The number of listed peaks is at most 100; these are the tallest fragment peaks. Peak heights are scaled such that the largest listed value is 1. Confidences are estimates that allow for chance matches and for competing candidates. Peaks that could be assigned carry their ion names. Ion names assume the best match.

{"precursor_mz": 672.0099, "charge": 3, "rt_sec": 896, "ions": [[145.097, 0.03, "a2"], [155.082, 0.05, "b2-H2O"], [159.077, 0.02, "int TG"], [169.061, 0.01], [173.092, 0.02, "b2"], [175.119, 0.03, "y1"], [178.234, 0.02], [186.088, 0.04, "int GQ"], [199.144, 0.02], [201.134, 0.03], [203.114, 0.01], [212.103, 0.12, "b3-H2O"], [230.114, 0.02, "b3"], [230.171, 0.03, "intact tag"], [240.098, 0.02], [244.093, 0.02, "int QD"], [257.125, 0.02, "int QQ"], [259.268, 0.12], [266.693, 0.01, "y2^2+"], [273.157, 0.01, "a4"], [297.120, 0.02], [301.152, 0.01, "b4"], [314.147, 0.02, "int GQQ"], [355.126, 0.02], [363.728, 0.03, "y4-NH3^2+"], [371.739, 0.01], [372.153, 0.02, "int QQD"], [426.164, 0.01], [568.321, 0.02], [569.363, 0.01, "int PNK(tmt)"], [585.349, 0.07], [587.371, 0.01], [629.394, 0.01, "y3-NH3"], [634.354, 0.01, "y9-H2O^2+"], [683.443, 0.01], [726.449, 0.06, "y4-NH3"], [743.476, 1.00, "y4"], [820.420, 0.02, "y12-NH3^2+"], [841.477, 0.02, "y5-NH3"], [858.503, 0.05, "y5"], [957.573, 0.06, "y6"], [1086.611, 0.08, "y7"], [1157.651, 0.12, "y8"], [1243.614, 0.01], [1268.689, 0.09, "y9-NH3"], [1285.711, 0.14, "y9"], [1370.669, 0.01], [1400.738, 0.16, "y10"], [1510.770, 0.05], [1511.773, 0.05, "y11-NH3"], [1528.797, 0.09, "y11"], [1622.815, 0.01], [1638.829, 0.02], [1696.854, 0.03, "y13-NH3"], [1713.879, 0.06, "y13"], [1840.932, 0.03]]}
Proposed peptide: ATGAGQQDQAEVDPNK(tmt)R
Assignment confidence: 99%
Lower-ranked matches: none close
Molecular formula: C79[13C]4H137N26[15N]O31
Monoisotopic mass: 2013.0078 Da
Bond coverage: 13 of 16
Source protein: Dihydrolipoyllysine-residue acetyltransferase component of pyruvate dehydrogenase complex (pdhC, P21883)
Location: 123-139
Observed mass: 2013.008 Da

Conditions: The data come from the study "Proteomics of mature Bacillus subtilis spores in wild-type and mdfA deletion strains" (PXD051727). Taxonomy: Bacillus subtilis PY79. The sample: strain: PY79; material: mature spores; extract: high pH reversed-phase peptide fraction; fraction: 1. Digestion enzyme: trypsin. Instrument for these spectra: Orbitrap Fusion.